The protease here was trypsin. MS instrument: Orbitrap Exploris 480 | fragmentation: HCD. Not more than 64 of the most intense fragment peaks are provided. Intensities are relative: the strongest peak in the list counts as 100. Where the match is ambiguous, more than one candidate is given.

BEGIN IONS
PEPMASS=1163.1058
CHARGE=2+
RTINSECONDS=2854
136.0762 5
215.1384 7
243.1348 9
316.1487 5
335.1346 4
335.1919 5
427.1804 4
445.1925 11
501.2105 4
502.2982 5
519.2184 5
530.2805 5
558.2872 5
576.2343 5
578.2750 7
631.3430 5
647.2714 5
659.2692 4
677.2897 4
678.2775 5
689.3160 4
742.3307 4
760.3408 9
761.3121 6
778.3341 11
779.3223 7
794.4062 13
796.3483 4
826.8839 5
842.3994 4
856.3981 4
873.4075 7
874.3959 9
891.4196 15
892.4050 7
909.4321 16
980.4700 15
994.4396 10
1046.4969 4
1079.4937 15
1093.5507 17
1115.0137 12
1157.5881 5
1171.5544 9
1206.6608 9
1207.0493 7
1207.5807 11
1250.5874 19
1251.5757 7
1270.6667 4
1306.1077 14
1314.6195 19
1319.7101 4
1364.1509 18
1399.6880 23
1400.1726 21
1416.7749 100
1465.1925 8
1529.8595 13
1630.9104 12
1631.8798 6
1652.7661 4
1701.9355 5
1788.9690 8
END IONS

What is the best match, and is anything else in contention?
YGNTTSATLPLLLADYENQLK
P(correct): 0.99

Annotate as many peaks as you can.
136.0762 immonium Y, 215.1384 internal TL, 335.1346 b3+, 502.2982 y4+, 519.2184 b5-H2O+, 631.3430 y5+, 677.2897 b7-H2O+, 678.2775 b7-NH3+, 778.3341 b8-H2O+, 779.3223 b8-NH3+, 794.4062 y6+, 796.3483 b8+, 891.4196 b9-H2O+, 892.4050 b9-NH3+, 909.4321 b9+, 980.4700 y8+, 1093.5507 y9+, 1319.7101 y11+, 1416.7749 b14+, 1529.8595 y13+, 1630.9104 y14+, 1701.9355 y15+, 1788.9690 y16+

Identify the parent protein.
Beta-ketoacyl-[acyl-carrier-protein] synthase III (fabH, F0RGR7, Cellulophaga lytica), residues 284 to 304.

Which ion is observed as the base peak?
The ion b14+ accounts for m/z 1416.7749: the first 14 residues (YGNTTSATLPLLLA), charge 1+.